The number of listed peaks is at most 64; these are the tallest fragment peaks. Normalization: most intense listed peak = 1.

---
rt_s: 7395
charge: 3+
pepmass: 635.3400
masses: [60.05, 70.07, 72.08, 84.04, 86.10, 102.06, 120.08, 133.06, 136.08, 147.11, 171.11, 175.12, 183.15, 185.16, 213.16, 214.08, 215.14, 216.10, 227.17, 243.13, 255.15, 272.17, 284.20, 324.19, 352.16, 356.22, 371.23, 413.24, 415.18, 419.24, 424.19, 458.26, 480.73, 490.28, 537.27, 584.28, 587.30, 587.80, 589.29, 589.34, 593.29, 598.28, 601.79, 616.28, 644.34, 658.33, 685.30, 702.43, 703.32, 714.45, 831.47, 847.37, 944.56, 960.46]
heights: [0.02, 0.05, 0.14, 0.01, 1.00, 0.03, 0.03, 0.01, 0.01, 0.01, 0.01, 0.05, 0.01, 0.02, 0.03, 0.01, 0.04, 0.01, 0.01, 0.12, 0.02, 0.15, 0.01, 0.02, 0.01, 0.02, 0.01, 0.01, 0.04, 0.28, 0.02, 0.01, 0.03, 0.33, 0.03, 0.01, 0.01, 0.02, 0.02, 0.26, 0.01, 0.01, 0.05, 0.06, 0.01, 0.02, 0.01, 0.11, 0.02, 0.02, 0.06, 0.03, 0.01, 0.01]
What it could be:
1. N(-nh3)HNGPLSSGLLELVAFPR | very weak
2. NHN(-nh3)GPLSSGLLELVAFPR | very weak
Localization is not certain.
Precursor neutral mass: 1902.998 Da
Annotated peaks (top candidate):
y1	175.12
y2	272.17
y3	419.24
y4	490.28
y5	589.34
y6	702.43
y7	831.47
y8	944.56
b6	616.28
b7	703.32
b7^2+	352.16
b9	847.37
b9^2+	424.19
b10	960.46
b10^2+	480.73
b11^2+	537.27
b12^2+	601.79
b13^2+	658.33
y2-NH3	255.15
b7-H2O	685.30
b9-H2O^2+	415.18
internal GL	171.11
internal LV-CO	185.16
internal LV	213.16
internal LE-CO	215.14
internal LL	227.17
internal LE	243.13
internal GLL	284.20
internal LLE	356.22
internal SGLL	371.23
internal GLLE	413.24
Imm-S	60.05
Imm-P	70.07
Imm-V	72.08
Imm-E-H2O	84.04
Imm-L/I	86.10
Imm-E	102.06
Imm-F	120.08

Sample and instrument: Organism(s): Cryptococcus neoformans VNI. Sample details: strain: clinical isolate 2807 (VNI); material: cytoplasmic protein extract of yeast cells; medium: minimal medium. The proteins were cleaved with trypsin. Recorded on Q Exactive HF.